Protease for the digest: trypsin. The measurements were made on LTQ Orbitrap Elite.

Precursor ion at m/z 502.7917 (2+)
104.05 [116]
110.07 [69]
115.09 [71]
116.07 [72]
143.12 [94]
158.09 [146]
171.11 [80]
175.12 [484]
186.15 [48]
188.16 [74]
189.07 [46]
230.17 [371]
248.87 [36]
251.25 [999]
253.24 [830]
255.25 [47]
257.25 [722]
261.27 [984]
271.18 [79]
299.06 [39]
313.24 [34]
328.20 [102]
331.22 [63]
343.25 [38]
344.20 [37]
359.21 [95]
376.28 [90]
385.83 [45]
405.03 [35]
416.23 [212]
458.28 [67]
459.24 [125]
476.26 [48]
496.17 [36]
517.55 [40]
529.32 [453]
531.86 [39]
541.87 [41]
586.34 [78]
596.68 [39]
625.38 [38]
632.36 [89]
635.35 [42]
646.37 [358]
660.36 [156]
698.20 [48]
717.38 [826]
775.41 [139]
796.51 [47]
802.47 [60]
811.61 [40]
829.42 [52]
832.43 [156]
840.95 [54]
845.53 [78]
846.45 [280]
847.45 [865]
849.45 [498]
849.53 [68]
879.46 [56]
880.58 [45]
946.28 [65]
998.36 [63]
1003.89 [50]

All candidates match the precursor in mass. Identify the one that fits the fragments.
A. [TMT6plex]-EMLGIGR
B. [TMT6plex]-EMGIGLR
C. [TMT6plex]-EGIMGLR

C, namely [TMT6plex]-EGIMGLR.

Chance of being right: 0.98
Ions assigned:
| m/z | ion |
|---|---|
| 104.05 | immonium M |
| 158.09 | y1-NH3 |
| 175.12 | y1 |
| 230.17 | intact tag |
| 271.18 | y2-NH3 |
| 328.20 | y3-NH3 |
| 331.22 | a1 |
| 359.21 | b1 |
| 416.23 | b2 |
| 459.24 | y4-NH3 |
| 476.26 | y4 |
| 529.32 | b3 |
| 632.36 | a4 |
| 646.37 | y6 |
| 660.36 | b4 |
| 717.38 | b5 |